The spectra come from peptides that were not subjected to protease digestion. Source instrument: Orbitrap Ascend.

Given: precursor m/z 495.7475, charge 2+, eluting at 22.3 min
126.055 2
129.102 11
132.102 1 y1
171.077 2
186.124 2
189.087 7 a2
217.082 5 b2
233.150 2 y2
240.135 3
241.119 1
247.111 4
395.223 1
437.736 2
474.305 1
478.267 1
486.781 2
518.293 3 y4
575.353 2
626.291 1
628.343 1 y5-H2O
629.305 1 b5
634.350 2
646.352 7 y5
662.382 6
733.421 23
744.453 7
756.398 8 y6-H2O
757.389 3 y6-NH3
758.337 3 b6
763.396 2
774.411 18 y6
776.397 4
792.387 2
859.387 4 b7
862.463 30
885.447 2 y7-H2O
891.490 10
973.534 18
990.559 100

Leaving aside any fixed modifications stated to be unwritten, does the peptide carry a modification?
No.

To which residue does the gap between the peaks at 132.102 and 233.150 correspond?
Peak-to-peak difference 101.048; matches threonine (T), residue mass 101.048.

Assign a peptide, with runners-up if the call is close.
* SEQQRETL | 0.99
Likely interfering peptide: KEASTTVRV (2+, m/z 495.78): y4 474.305; y5 575.353; y6 662.382; y7 733.421; y8 862.463